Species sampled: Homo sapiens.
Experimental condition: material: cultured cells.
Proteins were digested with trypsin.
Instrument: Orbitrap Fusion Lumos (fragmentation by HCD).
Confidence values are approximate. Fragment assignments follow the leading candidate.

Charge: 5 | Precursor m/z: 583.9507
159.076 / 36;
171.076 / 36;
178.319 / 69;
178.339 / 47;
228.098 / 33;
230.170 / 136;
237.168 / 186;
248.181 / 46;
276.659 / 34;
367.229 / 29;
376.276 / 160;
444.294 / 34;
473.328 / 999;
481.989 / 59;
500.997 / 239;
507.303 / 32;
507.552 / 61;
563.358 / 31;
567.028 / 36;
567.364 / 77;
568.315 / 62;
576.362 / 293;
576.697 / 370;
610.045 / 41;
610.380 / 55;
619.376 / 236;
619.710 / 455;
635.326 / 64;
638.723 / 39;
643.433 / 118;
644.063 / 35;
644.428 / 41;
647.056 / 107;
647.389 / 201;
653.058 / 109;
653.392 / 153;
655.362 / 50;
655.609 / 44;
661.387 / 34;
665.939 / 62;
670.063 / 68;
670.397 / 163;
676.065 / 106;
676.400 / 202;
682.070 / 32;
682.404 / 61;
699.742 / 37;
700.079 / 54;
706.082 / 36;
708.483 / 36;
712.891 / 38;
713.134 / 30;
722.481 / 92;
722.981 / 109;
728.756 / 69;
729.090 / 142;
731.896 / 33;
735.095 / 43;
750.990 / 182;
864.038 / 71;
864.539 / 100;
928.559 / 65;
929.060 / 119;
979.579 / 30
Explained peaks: 376.28 [y1 +K(tmt)] | 473.33 [y2 +P] | 237.17 [y2++] | 643.43 [y4 +GL] | 665.94 [b8++] | 444.29 [b8+++] | 722.48 [b9++ +L] | 481.99 [b9+++] | 750.99 [b10++ +G] | 501.00 [b10+++] | 864.04 [b12++ +PE] | 576.36 [b12+++] | 928.56 [b13++ +E] | 619.38 [b13+++] | 653.06 [b14+++ +T] | 682.07 [b15+++ +S] | 159.08 [int SA] | 230.17 [cleaved tag] | 576.70 [b12+++ isotope] | 619.71 [b13+++ isotope] | 653.39 [b14+++ isotope] | 682.40 [b15+++ isotope] | 722.98 [b9++ isotope] | 864.54 [b12++ isotope] | 929.06 [b13++ isotope]
Possible peptides: {"K(tmt)K(tmt)PRPPPALGPEETSASAGLPK(tmt)": "45%", "(tmt)-KK(tmt)PRPPPALGPEETSASAGLPK(tmt)": "40%"}
Species: Homo sapiens; Observed mass: 2914.717 Da